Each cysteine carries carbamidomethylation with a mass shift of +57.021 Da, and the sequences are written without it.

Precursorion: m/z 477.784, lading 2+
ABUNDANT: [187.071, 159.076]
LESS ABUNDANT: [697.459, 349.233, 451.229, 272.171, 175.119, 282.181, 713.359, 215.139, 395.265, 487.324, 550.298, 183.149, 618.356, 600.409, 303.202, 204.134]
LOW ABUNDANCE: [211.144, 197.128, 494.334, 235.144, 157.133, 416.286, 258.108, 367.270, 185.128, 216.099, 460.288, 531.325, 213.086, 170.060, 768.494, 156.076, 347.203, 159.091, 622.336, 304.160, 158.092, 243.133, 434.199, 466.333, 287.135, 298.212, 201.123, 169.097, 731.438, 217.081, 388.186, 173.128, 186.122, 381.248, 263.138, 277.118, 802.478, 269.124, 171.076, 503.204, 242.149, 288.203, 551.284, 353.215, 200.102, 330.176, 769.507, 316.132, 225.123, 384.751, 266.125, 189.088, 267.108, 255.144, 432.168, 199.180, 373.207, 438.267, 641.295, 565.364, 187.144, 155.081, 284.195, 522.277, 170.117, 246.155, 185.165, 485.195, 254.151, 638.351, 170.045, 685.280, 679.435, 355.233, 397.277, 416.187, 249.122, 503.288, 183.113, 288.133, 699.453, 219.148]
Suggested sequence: DAAPLALVGK
Assignment confidence: 0.99
Modifications: none | Chemical formula: C43H75N11O13 | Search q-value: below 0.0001 | Protein: Probable cytosol aminopeptidase (pepA, Q5LQN5) | Neutral mass: 953.553 Da | Residues whose order the peaks leave open: D1-A2, G9-K10
Peak identities:
- 159.076: a2
- 186.122: y2-H2O
- 187.071: b2
- 204.134: y2
- 258.108: b3
- 282.181: int. APL
- 284.195: int. ALV
- 298.212: int. LAL
- 303.202: y3
- 349.233: y7 2+
- 353.215: int. AAPL
- 384.751: y8 2+
- 395.265: int. PLAL
- 397.277: int. LALV
- 416.286: y4
- 487.324: y5
- 494.334: int. PLALV
- 600.409: y6
- 697.459: y7
- 768.494: y8

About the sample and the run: Species listed for the study: Alteromonas macleodii and Ruegeria pomeroyi DSS-3. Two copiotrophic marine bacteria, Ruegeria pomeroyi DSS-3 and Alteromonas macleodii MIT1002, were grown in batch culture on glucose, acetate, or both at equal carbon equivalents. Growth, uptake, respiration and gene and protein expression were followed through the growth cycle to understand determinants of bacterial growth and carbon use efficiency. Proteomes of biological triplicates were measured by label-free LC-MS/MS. Conditions of this sample: strain: DSS-3; material: cells; medium: acetate. Proteolysis: trypsin. Instrument used: Orbitrap Fusion.